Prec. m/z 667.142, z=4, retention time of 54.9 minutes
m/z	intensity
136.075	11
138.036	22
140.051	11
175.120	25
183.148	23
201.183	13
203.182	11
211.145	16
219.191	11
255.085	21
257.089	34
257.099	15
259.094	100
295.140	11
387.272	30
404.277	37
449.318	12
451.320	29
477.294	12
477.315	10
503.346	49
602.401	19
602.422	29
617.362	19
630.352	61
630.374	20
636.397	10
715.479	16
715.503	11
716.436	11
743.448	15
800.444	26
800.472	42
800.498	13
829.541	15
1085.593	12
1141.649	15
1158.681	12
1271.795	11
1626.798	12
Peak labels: y(1)+ at 175.120; LP-CO internal at 183.148; LP internal at 211.145; y(3)+ at 387.272; b(1)+ at 404.277; b(2)+ at 503.346; b(3)+ at 602.422; y(6)+ at 630.352; b(4)+ at 715.503; y(7)+ at 743.448; y(8)+ at 800.472; b(5)+ at 829.541; y(11)+ at 1085.593; b(8)-NH3+ at 1141.649; b(8)+ at 1158.681
Proposed peptides:
1. (+304.21)-VVVLNTNNLPLVGEVGLGADLVR	secure
PTMs: an iTRAQ 8-plex tag on the N-terminus
Explained intensity: 45%
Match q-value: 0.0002
Neutral mass: 2664.539 Da
Order not fixed by the main ion series: T6-N8, L9-V12, G13-V15, G18-D20, L21-V22

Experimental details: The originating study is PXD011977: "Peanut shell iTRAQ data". The analysed material came from Arachis hypogaea. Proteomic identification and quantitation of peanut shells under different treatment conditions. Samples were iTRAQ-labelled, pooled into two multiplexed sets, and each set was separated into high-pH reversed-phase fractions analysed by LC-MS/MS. Sample details: run type: fraction series; material: shell; extract: high-pH reversed-phase peptide fraction; itraq channels: mixed treatment conditions. Digestion: trypsin. Recorded on TripleTOF 5600.